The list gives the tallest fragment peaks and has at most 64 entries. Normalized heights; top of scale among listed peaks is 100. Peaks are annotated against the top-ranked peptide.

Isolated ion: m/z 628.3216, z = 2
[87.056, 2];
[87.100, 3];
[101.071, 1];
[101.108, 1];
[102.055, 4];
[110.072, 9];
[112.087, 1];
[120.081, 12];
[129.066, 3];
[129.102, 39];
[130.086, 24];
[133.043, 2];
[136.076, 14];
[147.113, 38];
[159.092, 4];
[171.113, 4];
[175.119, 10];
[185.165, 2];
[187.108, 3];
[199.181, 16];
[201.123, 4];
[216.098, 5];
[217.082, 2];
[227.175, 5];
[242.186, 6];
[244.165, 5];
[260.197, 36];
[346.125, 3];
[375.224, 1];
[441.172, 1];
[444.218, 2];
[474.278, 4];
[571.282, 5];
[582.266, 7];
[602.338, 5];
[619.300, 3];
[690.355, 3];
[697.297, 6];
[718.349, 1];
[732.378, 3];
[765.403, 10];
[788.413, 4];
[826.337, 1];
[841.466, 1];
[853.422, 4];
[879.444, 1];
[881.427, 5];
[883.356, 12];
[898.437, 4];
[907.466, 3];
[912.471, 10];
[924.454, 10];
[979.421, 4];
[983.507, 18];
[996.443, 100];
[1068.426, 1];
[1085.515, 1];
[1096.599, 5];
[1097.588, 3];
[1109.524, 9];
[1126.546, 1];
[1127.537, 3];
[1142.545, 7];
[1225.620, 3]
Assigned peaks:
imm(K): 101.11
imm(E): 102.06
imm(R-NH3): 112.09
imm(F): 120.08
y1-H2O: 129.10
y1-NH3: 130.09
imm(Y): 136.08
y1: 147.11
b2: 171.11
y2-H2O: 242.19
y2: 260.20
y3: 375.22
b5: 571.28
int. DRFY: 582.27
a6: 690.36
b6: 718.35
b8-NH3: 979.42
b8: 996.44
y8: 1085.52
b9: 1109.52
y9: 1142.55
Matches:
- LGEDRFYDLK | 0.99
Elemental formula: C57H86N14O18; Calculated monoisotopic mass: 1254.6245 Da; Error: +3.3 ppm; Bond coverage: 7 of 9; From protein: NDUFA10 (MEDL_625, A0A8S3PP27); Species: Mytilus edulis; Measured neutral mass: 1254.629 Da; Order not shown by the fragments: E3-R5

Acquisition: Sample from Mytilus edulis. Conditions of this sample: material: digestive gland mitochondria; extract: phosphoprotein enrichment; treatment: normoxic control. enzyme=trypsin. The instrument used was Q Exactive.